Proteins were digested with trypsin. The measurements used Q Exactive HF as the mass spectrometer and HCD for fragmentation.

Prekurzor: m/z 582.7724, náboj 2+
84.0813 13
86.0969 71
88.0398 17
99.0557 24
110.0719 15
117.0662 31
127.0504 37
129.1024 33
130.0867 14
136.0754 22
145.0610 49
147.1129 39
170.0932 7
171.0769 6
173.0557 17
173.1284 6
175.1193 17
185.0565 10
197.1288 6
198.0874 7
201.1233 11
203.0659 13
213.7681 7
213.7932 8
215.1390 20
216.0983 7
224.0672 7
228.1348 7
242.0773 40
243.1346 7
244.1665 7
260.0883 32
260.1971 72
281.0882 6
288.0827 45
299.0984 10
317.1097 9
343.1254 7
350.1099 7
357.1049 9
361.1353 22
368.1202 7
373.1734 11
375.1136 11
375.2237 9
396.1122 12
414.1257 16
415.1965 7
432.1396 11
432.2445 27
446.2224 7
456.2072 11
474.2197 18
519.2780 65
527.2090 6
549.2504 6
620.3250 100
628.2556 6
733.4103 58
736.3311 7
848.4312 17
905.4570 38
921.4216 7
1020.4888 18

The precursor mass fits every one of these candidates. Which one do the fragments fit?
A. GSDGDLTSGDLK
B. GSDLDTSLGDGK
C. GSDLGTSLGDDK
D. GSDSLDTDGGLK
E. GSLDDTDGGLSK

A, sequence GSDGDLTSGDLK.

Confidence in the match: 0.99
Matched peaks: 84.0813 (immonium K-NH3), 86.0969 (immonium L/I), 88.0398 (immonium D), 117.0662 (a2), 127.0504 (b2-H2O), 129.1024 (y1-H2O), 130.0867 (y1-NH3), 145.0610 (b2), 147.1129 (y1), 173.0557 (internal DG), 185.0565 (internal SD-H2O), 197.1288 (internal LT-H2O), 203.0659 (internal SD), 215.1390 (internal LT), 242.0773 (b3-H2O), 260.0883 (b3), 260.1971 (y2), 288.0827 (internal DGD), 299.0984 (b4-H2O), 317.1097 (b4), 361.1353 (internal TSGD), 373.1734 (internal SGDL), 375.1136 (internal SDGD), 375.2237 (y3), 414.1257 (b5-H2O), 432.1396 (b5), 432.2445 (y4), 519.2780 (y5), 527.2090 (b6-H2O), 620.3250 (y6), 628.2556 (b7-H2O), 733.4103 (y7), 848.4312 (y8), 905.4570 (y9), 1020.4888 (y10)